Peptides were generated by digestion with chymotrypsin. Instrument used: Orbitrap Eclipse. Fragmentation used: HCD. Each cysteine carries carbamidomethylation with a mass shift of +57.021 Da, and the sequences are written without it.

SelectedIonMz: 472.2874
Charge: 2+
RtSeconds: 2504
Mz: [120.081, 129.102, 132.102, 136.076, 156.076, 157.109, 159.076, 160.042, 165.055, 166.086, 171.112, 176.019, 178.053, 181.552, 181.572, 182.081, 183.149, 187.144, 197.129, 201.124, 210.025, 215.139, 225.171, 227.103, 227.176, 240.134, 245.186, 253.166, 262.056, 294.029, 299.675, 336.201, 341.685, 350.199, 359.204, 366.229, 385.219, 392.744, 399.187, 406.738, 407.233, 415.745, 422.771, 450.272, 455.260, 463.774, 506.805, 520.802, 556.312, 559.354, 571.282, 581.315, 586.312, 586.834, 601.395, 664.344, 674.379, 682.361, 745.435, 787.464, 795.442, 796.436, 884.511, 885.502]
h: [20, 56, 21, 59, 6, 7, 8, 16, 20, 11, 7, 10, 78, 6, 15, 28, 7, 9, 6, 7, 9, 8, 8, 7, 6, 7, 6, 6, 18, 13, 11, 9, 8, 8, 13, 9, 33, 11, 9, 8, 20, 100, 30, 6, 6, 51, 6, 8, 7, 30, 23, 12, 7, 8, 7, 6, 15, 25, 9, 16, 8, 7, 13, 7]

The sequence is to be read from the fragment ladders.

The precursor is at m/z 472.2874, its charge is 2+, and its neutral mass is 942.560 Da.

For the y series, read from the C-terminus and start from water plus a proton (19.018):
y1 132.102: +113.084 = L/I
y2 245.186: +113.084 = L/I
y ion 559.354: +314.168 = a gap (could be K + W, in either order)
y ion 674.379: +115.025 = D
y ion 787.464: +113.085 = L/I
Whole peptide (MH+) minus the last y ion: 156.10 = R

Reading, N- to C-terminus: RLD<gap 314.168>LL (unresolved stretches are given as masses). Read L as L or I.

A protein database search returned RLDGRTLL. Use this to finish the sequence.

- GRT: calculated 314.170, observed 314.168
Total: 942.561 Da calculated, 942.560 Da from the precursor.

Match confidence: high
Fragment ions:
mz,ion
132.102,y1
245.186,y2
559.354,y5
674.379,y6
787.464,y7
385.219,b3
299.675,b5++
350.199,b6++
406.738,b7++
227.176,y2-H2O
253.166,b2-NH3
581.315,b5-NH3
682.361,b6-NH3
341.685,b6-NH3++
795.442,b7-NH3
463.774,parent-NH3++